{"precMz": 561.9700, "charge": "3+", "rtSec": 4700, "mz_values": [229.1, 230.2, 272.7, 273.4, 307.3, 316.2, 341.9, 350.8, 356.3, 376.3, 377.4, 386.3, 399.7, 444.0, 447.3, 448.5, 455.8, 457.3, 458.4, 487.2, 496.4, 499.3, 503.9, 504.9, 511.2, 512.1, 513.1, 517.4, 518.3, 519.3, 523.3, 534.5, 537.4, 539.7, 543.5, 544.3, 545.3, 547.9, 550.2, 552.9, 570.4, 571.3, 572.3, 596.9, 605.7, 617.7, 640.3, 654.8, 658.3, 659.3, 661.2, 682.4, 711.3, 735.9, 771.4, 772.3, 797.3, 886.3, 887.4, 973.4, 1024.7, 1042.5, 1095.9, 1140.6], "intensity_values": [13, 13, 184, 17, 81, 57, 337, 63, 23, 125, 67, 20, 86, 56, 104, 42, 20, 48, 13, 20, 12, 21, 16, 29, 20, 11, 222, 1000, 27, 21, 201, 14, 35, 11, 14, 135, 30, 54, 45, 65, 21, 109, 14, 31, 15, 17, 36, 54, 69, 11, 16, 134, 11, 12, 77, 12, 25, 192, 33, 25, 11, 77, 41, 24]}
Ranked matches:
* (tmt)-DLISLDSS(ph)PAK(tmt) | 99%
Elemental formula: C65[13C]8H125N14[15N]2O26P
Monoisotopic mass: 1682.8898 Da
Precursor error: -0.9 ppm
Matched intensity: 39%
Bond coverage: 8 of 10
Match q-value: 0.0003
Protein match: Transcription factor SOX-13 (SOX13, Q9UN79)
Organism: Homo sapiens
Measured neutral mass: 1682.888 Da
Order not fixed by the main ion series: D1-I3
Identified fragments:
y3++ 272.7
y4-H3PO4++ 307.3
y5-H3PO4++ 350.8
y4++ 356.3
y1+ 376.3
y5++ 399.7
b6++ 444.0
y2+ 447.3
y2+ 13C 448.5
y6++ 457.3
b7++ 487.2
y3+ 544.3
y3+ 13C 545.3
b9-H3PO4++ 570.4
b3+ 571.3
b3+ 13C 572.3
b4-H2O+ 640.3
b10++ 654.8
b4+ 658.3
b4+ 13C 659.3
b5+ 771.4
b5+ 13C 772.3
b6+ 886.3
b6+ 13C 887.4
b7+ 973.4
b8-H3PO4+ 1042.5
b8+ 1140.6

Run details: The sample originates from Homo sapiens. Recorded for this sample: strain: HEK293T; material: cells; extract: phosphopeptide enrichment (Fe-NTA); fraction: 5. The digesting enzyme was trypsin. The measurements used Orbitrap Fusion Lumos as the mass spectrometer and CID for fragmentation. MS2 resolution: low (0.5 m/z tolerance).